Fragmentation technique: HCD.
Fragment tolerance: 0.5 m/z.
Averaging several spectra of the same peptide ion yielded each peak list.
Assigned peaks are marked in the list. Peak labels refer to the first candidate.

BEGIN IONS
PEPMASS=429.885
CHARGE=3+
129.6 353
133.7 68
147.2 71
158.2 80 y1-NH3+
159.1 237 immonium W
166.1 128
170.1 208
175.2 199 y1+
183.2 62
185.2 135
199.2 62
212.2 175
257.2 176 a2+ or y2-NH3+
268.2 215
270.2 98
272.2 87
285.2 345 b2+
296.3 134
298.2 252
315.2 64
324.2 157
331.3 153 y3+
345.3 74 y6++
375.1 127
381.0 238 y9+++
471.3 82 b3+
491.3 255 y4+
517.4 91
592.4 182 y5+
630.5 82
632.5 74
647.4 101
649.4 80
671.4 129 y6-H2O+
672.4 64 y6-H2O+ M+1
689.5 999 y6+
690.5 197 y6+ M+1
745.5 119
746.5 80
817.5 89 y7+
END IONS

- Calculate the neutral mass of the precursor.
  1286.633 Da. Working: subtract the proton mass 1.00728 from the m/z, then multiply by 3.

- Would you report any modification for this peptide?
  Yes - carbamidomethylation on C7.

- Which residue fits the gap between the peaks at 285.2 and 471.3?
  The residue mass of tryptophan (W) is 186.1, which matches the gap of 186.1.

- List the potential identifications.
  FHWKPTC(+57.02)GVR 99%

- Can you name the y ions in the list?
  y1, y3, y4, y5, y6, y7 and y9.